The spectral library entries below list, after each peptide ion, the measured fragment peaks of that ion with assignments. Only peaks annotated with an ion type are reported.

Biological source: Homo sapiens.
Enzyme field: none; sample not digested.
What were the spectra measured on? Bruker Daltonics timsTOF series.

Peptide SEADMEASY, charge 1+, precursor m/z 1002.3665
332.119:2198 "int MEA"
385.129:2196 "b(4)-H2O"
403.140:4299 "b(4)"
447.150:2747 "int EADM"
469.183:1443 "y(4)"
516.171:5586 "b(5)-H2O"
534.181:2769 "b(5)"
635.229:3992 "a(6)"
645.218:6333 "b(6)-H2O"
663.223:10000 "b(6)"
706.261:1919 "a(7)"
716.244:5532 "b(7)-H2O"
734.262:7524 "b(7)"
803.278:2715 "b(8)-H2O"
821.294:3035 "b(8)"
984.338:2676 "prec-H2O"
Assignment confidence: secure, 99%

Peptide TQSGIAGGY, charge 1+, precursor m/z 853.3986
367.155:3123 "y(4)"
374.162:5122 "b(4)"
459.250:6968 "a(5)"
469.237:3525 "b(5)-H2O"
487.244:8511 "b(5)"
530.287:2656 "a(6)"
537.258:2039 "y(6)"
540.271:5962 "b(6)-H2O"
541.255:2812 "b(6)-NH3"
558.283:5327 "b(6)"
587.306:1484 "a(7)"
597.292:3215 "b(7)-H2O"
615.304:2386 "b(7)"
624.292:10000 "y(7)"
654.314:5444 "b(8)-H2O"
672.320:4343 "b(8)"
835.392:4124 "prec-H2O"
Assignment confidence: secure, 99%

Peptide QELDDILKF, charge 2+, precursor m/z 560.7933
241.081:770 "b(2)-NH3"
294.181:3884 "y(2)"
407.265:2109 "y(3)"
457.221:2084 "int LDDI"
469.188:1860 "b(4)-NH3"
520.345:1525 "y(4)"
583.229:7998 "b(5)-H2O"
584.217:3933 "b(5)-NH3"
601.241:1138 "b(5)"
635.377:3530 "y(5)"
696.317:6821 "b(6)-H2O"
697.309:3220 "b(6)-NH3"
714.328:928 "b(6)"
750.400:7466 "y(6)"
809.399:10000 "b(7)-H2O"
827.414:1576 "b(7)"
846.478:945 "y(7)-NH3"
863.477:9644 "y(7)"
955.485:888 "b(8)"
992.519:1149 "y(8)"
Assignment confidence: secure, 99%